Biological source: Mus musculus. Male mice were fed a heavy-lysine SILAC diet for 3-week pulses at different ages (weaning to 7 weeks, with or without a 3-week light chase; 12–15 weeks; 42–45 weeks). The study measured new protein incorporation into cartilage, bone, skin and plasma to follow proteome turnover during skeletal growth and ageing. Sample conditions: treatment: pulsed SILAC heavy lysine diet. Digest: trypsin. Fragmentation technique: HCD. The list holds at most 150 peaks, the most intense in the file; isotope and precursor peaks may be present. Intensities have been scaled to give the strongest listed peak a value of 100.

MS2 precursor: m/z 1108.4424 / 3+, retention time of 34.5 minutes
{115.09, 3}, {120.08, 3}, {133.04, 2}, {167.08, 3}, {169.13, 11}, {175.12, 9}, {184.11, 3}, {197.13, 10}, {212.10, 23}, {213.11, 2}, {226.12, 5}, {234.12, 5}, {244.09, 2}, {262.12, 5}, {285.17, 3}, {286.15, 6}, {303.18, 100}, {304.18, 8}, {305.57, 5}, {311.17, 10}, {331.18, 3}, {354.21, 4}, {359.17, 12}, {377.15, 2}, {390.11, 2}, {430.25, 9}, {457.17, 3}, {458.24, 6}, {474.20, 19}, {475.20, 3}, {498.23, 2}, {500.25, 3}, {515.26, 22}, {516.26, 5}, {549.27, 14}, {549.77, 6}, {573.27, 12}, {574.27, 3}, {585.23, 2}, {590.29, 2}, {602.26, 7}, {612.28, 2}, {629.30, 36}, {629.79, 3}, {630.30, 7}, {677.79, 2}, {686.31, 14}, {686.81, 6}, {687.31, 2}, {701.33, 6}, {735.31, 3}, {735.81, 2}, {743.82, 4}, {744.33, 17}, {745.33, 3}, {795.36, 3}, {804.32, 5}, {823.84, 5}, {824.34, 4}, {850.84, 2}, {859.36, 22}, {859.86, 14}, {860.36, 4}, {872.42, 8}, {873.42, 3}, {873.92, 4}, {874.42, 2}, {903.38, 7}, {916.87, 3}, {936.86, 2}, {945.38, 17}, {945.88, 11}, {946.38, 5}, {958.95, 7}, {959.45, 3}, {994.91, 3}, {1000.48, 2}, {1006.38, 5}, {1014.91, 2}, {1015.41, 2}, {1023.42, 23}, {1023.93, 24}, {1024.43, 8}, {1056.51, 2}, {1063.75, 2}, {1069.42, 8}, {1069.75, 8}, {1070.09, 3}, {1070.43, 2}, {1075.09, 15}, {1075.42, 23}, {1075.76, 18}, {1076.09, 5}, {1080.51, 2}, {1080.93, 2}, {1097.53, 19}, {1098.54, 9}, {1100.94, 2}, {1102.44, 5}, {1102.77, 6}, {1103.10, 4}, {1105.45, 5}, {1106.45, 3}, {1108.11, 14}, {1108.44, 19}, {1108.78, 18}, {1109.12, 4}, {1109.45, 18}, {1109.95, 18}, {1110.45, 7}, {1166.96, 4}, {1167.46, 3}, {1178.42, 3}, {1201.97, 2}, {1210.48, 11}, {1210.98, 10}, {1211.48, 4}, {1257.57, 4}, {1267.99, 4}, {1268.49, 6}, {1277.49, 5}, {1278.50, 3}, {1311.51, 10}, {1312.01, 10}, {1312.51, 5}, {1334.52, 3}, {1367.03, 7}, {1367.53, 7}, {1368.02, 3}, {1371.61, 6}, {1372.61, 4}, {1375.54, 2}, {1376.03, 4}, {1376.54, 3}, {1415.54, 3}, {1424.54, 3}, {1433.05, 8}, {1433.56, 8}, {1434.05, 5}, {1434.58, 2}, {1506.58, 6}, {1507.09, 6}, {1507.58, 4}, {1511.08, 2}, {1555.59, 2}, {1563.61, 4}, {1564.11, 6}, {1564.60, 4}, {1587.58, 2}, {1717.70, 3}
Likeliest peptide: VPNFDQSDSDGDGVGDAC[Carbamidomethyl]DNC[Carbamidomethyl]PQKDNPDQR at M+1
Confidence: probable, 90%
Also possible: none in contention
Modified residues: carbamidomethylation on C18 and carbamidomethylation on C21; Chemical formula: C130H196N42O57S2; Monoisotopic mass: 3321.3171 Da; Stretches of unproven order: P27-D28
Ions assigned: 120.08 (imm F) | 133.04 (imm C(cam)) | 169.13 (a2) | 175.12 (y1) | 184.11 (int(PN-CO)) | 197.13 (b2) | 212.10 (int(PN)) | 213.11 (int(PN) M+1) | 226.12 (int(PQ)) | 234.12 (int(NF-CO)) | 244.09 (int(DQ)) | 262.12 (int(NF)) | 285.17 (y2-H2O) | 286.15 (y2-NH3) | 303.18 (y2) | 304.18 (y2 M+1) | 311.17 (b3) | 354.21 (int(PQK)) | 359.17 (int(PNF)) | 377.15 (int(NFD)) | 390.11 (int(C[Carbamidomethyl]DN)) | 430.25 (a4) | 458.24 (b4) | 474.20 (int(PNFD)) | 475.20 (int(PNFD) M+1) | 498.23 (y4-NH3) | 515.26 (y4) | 516.26 (y4 M+1) | 549.27 (y9++) | 549.77 (y9++ M+1) | 573.27 (b5) | 574.27 (b5 M+1) | 602.26 (int(PNFDQ)) | 612.28 (y5-NH3) | 629.30 (y5) | 630.30 (y5 M+1) | 677.79 (y11-NH3++) | 686.31 (y11++) | 686.81 (y11++ M+1) | 687.31 (y11++ M+2) | 701.33 (b6) | 735.31 (y12-NH3++) | 735.81 (y12-NH3++ M+1) | 743.82 (y12++) | 744.33 (y6) | 745.33 (y6 M+1) | 823.84 (y13++) | 824.34 (y13++ M+1) | 850.84 (y14-NH3++) | 859.36 (y14++) | 859.86 (y14++ M+1) | 860.36 (y14++ M+2) | 872.42 (y7) | 873.42 (y7 M+1) | 874.42 (y7 M+2) | 903.38 (b8) | 916.87 (y15++) | 936.86 (y16-NH3++) | 945.38 (y16++) | 945.88 (y16++ M+1) | 946.38 (y16++ M+2) | 994.91 (y17++) | 1000.48 (y8) | 1014.91 (y18-NH3++) | 1015.41 (y18-NH3++ M+1) | 1023.42 (y18++) | 1023.93 (y18++ M+1) | 1024.43 (y18++ M+2) | 1075.09 (y29+++) | 1075.42 (y29+++ M+1) | 1075.76 (y29+++ M+2) | 1076.09 (y29+++ M+3) | 1080.51 (y9-NH3) | 1080.93 (y19++) | 1097.53 (y9) | 1098.54 (y9 M+1) | 1102.44 (parent-NH3+++) | 1102.77 (parent-NH3+++ M+1) | 1103.10 (parent-NH3+++ M+2) | 1105.45 (b10) | 1106.45 (b10 M+1) | 1108.11 (parent+++) | 1108.44 (parent+++ M+1) | 1108.78 (parent+++ M+2) | 1109.12 (parent+++ M+3) | 1166.96 (y21++) | 1167.46 (y21++ M+1) | 1201.97 (y22-NH3++) | 1210.48 (y22++) | 1210.98 (y22++ M+1) | 1211.48 (y22++ M+2) | 1257.57 (y10) | 1267.99 (y23++) | 1268.49 (y23++ M+1) | 1277.49 (b12) | 1278.50 (b12 M+1) | 1311.51 (y24++) | 1312.01 (y24++ M+1) | 1312.51 (y24++ M+2) | 1334.52 (b13) | 1367.03 (y25-NH3++) | 1367.53 (y25-NH3++ M+1) | 1368.02 (y25-NH3++ M+2) | 1371.61 (y11) | 1372.61 (y11 M+1) | 1375.54 (y25++) | 1376.03 (y25++ M+1) | 1376.54 (y25++ M+2) | 1424.54 (y26-NH3++) | 1433.05 (y26++) | 1433.56 (y26++ M+1) | 1434.05 (y26++ M+2) | 1506.58 (y27++) | 1507.09 (y27++ M+1) | 1507.58 (y27++ M+2) | 1563.61 (y28++) | 1564.11 (y28++ M+1) | 1564.60 (y28++ M+2) | 1717.70 (y14)